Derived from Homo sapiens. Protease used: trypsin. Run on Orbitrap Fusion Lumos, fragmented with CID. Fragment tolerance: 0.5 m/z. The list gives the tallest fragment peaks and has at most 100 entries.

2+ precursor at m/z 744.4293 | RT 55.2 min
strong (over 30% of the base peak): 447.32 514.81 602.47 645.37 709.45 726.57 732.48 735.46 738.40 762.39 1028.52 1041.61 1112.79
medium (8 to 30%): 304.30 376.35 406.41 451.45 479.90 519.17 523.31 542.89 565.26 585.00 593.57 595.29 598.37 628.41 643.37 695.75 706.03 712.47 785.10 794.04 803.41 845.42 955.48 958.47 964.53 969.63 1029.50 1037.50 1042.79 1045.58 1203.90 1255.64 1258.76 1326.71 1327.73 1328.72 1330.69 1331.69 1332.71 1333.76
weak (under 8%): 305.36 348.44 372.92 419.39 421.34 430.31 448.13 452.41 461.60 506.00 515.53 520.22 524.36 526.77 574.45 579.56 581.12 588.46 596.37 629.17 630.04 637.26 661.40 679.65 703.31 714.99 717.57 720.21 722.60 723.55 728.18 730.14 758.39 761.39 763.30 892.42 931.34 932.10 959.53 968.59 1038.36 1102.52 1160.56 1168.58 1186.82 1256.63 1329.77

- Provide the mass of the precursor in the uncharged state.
  1486.844 Da, i.e. (m/z − 1.00728) × 2.

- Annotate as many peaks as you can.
  376.35 [b1], 419.39 [a2], 447.32 [b2], 448.13 [b2 13C], 451.45 [y1], 452.41 [y1 13C], 598.37 [y2], 643.37 [b4], 712.47 [b5-H2O], 735.46 [precursor-H2O 2+], 758.39 [y3], 845.42 [y4], 1037.50 [b7], 1038.36 [b7 13C], 1041.61 [y6], 1042.79 [y6 13C], 1112.79 [y7]

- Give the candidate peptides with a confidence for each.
    [TMTpro]-AAPVSC[Carbamidomethyl]FK[TMTpro] | 98%

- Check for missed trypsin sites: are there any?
  No missed sites.

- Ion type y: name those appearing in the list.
  y1, y2, y3, y4, y6 and y7.

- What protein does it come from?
  Lethal(3)malignant brain tumor-like protein 2 (L3MBTL2, Q969R5), residues 192 to 199.

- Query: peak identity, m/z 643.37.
  The identity of the m/z 643.37 peak is b4: the first 4 residues (AAPV), charge 1+.